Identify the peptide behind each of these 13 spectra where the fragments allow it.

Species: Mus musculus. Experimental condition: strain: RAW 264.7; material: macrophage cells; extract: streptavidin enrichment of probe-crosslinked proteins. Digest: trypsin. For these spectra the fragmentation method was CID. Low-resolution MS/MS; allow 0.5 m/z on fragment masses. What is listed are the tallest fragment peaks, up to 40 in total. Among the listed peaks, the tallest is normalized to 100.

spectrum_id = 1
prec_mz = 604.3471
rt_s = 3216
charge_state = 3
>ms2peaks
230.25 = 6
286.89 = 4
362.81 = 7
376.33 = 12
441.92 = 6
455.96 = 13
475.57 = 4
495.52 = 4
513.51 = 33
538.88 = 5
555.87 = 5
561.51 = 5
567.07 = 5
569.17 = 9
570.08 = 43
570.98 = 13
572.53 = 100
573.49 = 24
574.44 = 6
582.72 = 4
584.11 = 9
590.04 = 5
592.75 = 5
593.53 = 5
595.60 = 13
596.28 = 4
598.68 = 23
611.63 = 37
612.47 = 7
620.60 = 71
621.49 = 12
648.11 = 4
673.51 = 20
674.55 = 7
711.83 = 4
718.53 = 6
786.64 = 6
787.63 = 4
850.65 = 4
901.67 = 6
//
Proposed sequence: (+229.16)-KHDNWDLTPVK(+229.16) (prob. 0.60); alternatively K(+229.16)HDNWDLTPVK(+229.16) (prob. 0.30)
The site of the modification is ambiguous.
Annotated peaks (first sequence):
286.89: y3++
362.81: b4++
376.33: y1
455.96: b5++
475.57: y2
495.52: b2
513.51: b6++
570.08: b7++
572.53: y3
573.49: y3 isotope
598.68: precursor-H2O+++
611.63: b8-H2O++
620.60: b8++
673.51: y4
674.55: y4 isotope
786.64: y5
787.63: y5 isotope
901.67: y6

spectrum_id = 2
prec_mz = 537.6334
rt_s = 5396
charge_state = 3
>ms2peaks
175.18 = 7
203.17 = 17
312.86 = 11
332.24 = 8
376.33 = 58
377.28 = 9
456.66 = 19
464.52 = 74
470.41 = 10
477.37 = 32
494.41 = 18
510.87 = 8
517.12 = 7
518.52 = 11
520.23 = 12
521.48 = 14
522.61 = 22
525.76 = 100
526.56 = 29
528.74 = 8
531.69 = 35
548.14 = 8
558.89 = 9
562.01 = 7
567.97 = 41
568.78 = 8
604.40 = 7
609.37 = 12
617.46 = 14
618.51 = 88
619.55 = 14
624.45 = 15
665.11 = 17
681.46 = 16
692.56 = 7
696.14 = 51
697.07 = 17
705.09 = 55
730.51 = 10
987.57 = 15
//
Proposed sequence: TTPTSELSLGFTK(+229.16) (prob. 0.99)
Annotated peaks:
175.18: a2
203.17: b2
312.86: y3++
376.33: y1
377.28: y1 isotope
477.37: y2
494.41: b10++
531.69: precursor-H2O+++
558.89: b11-H2O++
567.97: b11++
609.37: b12-H2O++
617.46: b6
618.51: b12++
624.45: y3
681.46: y4
696.14: y11-H2O++
705.09: y11++
730.51: b7
987.57: b10

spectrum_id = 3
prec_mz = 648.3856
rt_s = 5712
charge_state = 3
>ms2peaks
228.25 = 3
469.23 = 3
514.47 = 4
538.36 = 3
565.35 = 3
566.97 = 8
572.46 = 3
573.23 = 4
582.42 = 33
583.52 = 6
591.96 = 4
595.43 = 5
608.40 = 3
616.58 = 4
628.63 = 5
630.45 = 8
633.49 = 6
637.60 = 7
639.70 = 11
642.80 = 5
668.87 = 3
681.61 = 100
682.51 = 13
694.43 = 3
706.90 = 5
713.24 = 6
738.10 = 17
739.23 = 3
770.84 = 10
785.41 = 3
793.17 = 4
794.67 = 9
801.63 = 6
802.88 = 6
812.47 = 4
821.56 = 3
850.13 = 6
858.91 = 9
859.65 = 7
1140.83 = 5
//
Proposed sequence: VQQLLPPWQVQIHK(+229.16) (prob. 0.85)
Annotated peaks:
228.25: b2
469.23: b4
565.35: b5-NH3
582.42: b5
583.52: b5 isotope
595.43: b10++
608.40: y3-H2O
681.61: y9++
706.90: b12-H2O++
738.10: y10++
794.67: y11++
858.91: y12++

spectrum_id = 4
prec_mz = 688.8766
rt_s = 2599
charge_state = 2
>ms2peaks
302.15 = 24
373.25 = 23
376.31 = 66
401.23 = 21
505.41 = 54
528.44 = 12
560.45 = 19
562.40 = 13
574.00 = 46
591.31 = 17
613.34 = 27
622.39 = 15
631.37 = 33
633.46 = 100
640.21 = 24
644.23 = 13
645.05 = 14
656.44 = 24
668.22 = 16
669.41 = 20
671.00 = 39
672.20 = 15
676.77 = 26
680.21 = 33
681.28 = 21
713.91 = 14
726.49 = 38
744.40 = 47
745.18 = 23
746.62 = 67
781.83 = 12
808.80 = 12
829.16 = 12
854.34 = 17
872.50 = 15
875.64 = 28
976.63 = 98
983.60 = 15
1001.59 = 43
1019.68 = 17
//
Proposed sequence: TEAVTEIQEK(+229.16) (prob. 0.99)
Annotated peaks:
302.15: b3
373.25: a4
376.31: y1
401.23: b4
505.41: y2
574.00: y8++
613.34: b6-H2O
631.37: b6
633.46: y3
680.21: precursor-H2O++
726.49: b7-H2O
744.40: b7
746.62: y4
872.50: b8
875.64: y5
976.63: y6
983.60: b9-H2O
1001.59: b9

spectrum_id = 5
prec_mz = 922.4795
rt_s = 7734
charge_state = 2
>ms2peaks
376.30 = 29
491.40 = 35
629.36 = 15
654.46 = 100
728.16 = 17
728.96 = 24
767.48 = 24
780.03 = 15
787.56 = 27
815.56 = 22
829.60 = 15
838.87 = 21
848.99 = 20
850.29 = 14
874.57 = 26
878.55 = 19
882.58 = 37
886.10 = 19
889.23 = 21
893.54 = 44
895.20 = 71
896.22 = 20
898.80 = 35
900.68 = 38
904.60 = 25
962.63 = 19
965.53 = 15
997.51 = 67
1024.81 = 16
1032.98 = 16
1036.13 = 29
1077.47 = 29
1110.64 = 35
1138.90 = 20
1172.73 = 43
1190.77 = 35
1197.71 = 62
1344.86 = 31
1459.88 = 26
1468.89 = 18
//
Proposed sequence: TIAVDFSLDDIYDK(+229.16) (prob. 0.99)
Annotated peaks:
376.30: y1
491.40: y2
629.36: b6-H2O
654.46: y3
767.48: y4
780.03: y11++
815.56: y12++
829.60: b8-H2O
882.58: y5
962.63: b9
997.51: y6
1077.47: b10
1110.64: y7
1172.73: b11-H2O
1190.77: b11
1197.71: y8
1344.86: y9
1459.88: y10
1468.89: b13

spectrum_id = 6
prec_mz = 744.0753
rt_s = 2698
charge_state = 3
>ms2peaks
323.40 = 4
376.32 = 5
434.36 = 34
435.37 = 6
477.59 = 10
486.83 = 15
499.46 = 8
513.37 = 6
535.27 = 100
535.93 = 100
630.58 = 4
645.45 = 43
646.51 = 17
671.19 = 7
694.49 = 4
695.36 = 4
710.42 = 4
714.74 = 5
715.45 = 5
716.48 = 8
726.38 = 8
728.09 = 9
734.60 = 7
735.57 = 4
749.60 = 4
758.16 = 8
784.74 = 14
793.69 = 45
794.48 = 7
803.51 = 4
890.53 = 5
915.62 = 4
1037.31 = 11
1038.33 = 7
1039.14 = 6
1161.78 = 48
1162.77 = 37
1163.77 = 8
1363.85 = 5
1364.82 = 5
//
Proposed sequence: (+229.16)-ATPRPDSN(+0.98)SLASSAPATK(+229.16) (prob. 0.95)
Annotated peaks:
323.40: y4++
376.32: y1
434.36: b6++
477.59: y2
499.46: b3
535.27: b8++
645.45: y4
646.51: y4 isotope
671.19: b11++
714.74: b12++
716.48: y5
734.60: b5-H2O
758.16: b13++
784.74: b14-H2O++
793.69: b14++
803.51: y6
890.53: y7
1161.78: y10
1162.77: y10 isotope
1363.85: y12
1364.82: y12 isotope

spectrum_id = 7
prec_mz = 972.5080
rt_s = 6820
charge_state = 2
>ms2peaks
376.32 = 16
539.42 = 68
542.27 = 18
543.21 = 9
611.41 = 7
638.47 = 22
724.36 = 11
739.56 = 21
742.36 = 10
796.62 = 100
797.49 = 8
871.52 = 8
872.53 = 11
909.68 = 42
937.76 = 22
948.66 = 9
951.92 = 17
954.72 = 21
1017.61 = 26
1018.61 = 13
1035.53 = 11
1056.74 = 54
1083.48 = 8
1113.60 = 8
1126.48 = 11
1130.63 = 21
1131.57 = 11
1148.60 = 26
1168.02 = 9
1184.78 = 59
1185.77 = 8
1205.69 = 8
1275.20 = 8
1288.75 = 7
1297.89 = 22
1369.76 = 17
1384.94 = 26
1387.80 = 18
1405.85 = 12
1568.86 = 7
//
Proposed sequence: EAGGNMSIQFLGTVYK(+229.16) (prob. 0.99)
Annotated peaks:
376.32: y1
539.42: y2
542.27: b6-H2O
638.47: y3
739.56: y4
742.36: b8-H2O
796.62: y5
797.49: y5 isotope
871.52: b9-NH3
872.53: y14++
909.68: y6
1017.61: b10-H2O
1018.61: b10-H2O isotope
1035.53: b10
1056.74: y7
1130.63: b11-H2O
1148.60: b11
1184.78: y8
1185.77: y8 isotope
1205.69: b12
1288.75: b13-H2O
1297.89: y9
1384.94: y10
1387.80: b14-H2O
1405.85: b14
1568.86: b15

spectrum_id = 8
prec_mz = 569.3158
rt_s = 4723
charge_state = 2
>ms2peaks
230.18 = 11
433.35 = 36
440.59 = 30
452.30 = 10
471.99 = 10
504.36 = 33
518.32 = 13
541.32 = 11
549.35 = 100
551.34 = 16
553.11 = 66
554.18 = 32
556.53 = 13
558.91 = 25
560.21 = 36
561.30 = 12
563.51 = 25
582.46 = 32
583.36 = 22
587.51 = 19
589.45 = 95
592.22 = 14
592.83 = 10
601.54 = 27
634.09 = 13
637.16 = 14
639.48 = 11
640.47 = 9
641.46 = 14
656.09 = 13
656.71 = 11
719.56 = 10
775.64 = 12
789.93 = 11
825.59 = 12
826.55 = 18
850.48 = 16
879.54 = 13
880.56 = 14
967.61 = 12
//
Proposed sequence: (+229.16)-GFN(+0.98)AVMIR (prob. 0.90)
Annotated peaks:
518.32: y4
549.35: b3
560.21: precursor-H2O++
589.45: y5
719.56: b5
850.48: b6

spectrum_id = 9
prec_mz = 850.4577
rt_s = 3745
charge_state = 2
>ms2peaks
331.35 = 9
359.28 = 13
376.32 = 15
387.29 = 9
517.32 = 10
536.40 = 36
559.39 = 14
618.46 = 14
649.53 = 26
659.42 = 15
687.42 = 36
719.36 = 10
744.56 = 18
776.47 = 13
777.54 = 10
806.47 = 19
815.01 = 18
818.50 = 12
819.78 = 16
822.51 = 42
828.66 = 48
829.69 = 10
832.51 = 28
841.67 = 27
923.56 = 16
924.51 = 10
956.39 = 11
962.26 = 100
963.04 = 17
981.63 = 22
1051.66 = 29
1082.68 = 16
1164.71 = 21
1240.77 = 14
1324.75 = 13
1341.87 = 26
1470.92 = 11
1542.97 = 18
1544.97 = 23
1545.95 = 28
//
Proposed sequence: (+229.16)-ETGTTGFQIC(+57.02)K(+229.16) (prob. 0.99)
Annotated peaks:
331.35: a1
359.28: b1
376.32: y1
517.32: b3
536.40: y2
618.46: b4
649.53: y3
719.36: b5
776.47: b6
777.54: y4
841.67: precursor-H2O++
923.56: b7
981.63: y6
1051.66: b8
1082.68: y7
1164.71: b9
1240.77: y9
1324.75: b10
1341.87: y10

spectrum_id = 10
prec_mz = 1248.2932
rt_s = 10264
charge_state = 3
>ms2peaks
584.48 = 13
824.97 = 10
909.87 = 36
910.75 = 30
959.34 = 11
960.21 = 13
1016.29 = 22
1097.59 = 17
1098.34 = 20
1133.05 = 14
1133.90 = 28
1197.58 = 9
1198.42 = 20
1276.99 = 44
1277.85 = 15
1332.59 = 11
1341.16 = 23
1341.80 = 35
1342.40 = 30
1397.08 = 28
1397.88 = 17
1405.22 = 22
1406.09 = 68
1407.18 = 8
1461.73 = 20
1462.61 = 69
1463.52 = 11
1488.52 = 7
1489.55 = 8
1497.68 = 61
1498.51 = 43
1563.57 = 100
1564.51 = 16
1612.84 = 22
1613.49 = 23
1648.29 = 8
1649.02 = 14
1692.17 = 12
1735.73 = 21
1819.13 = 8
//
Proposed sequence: FQSSAVMALQEASEAYLVGLFEDTNLC(+57.02)AIHAK(+229.16) (prob. 0.85)
Annotated peaks:
584.48: y3
909.87: y14++
959.34: y15++
1133.05: y18++
1197.58: y19++
1332.59: b13-H2O
1341.16: y22++
1461.73: b14-H2O or y24++
1462.61: b14-NH3
1463.52: b14-NH3 isotope
1649.02: b30++

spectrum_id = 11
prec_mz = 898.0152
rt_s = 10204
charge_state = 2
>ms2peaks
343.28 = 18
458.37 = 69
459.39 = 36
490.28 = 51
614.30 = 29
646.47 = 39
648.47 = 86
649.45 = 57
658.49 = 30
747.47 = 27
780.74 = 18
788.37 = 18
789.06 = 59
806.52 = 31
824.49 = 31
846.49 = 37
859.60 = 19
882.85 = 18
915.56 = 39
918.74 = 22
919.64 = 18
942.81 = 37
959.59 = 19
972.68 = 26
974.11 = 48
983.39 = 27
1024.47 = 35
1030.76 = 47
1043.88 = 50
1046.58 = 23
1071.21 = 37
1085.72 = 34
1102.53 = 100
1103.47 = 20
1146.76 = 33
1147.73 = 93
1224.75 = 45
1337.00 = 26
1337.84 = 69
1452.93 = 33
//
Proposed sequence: (+229.16)-IDISFLLDVSSLSR at M+1 (prob. 0.60)
Annotated peaks:
343.28: b1
458.37: b2
648.47: y6
658.49: b4
859.60: y8-NH3
918.74: b6
972.68: y9-NH3
1146.76: b8
1337.00: y12

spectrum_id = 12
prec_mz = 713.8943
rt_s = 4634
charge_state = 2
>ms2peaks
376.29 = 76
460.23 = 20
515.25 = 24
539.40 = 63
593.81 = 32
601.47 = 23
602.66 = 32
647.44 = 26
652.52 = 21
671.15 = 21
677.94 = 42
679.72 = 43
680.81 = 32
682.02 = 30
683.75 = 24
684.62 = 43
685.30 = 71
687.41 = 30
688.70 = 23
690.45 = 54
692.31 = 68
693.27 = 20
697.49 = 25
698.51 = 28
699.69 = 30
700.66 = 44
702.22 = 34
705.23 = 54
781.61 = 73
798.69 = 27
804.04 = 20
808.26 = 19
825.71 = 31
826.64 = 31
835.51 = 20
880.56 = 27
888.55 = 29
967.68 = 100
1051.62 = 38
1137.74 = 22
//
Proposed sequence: M(+15.99)AAGISVELYK(+229.16) (prob. 0.99)
Annotated peaks:
376.29: y1
460.23: b5
539.40: y2
652.52: y3
705.23: precursor-H2O++
781.61: y4
880.56: y5
888.55: b9
967.68: y6
1051.62: b10
1137.74: y8

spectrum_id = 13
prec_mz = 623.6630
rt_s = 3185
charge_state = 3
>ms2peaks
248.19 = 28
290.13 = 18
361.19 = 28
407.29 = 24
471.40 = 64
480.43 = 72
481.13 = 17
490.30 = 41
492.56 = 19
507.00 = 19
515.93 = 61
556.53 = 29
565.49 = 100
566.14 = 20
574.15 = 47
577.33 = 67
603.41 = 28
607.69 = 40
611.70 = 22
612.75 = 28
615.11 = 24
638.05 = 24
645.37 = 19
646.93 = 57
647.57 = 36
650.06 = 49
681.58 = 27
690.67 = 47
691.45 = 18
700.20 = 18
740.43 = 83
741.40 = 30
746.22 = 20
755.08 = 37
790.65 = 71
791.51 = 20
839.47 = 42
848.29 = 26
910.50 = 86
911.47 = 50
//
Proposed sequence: K(+229.16)MGVQSVAVYSEADR (prob. 0.95)
Annotated peaks:
290.13: y2
361.19: y3
471.40: b2-H2O or b7-H2O++
480.43: b7++
490.30: y4
507.00: b8-H2O++
515.93: b8++
556.53: b9-H2O++
565.49: b9++
577.33: y5
612.75: y11++
638.05: b10-H2O++
645.37: b4
646.93: b10++
681.58: b11-H2O++
690.67: b11++
740.43: y6
741.40: y6 isotope
755.08: b12++
790.65: b13++
839.47: y7
848.29: b14++
910.50: y8
911.47: y8 isotope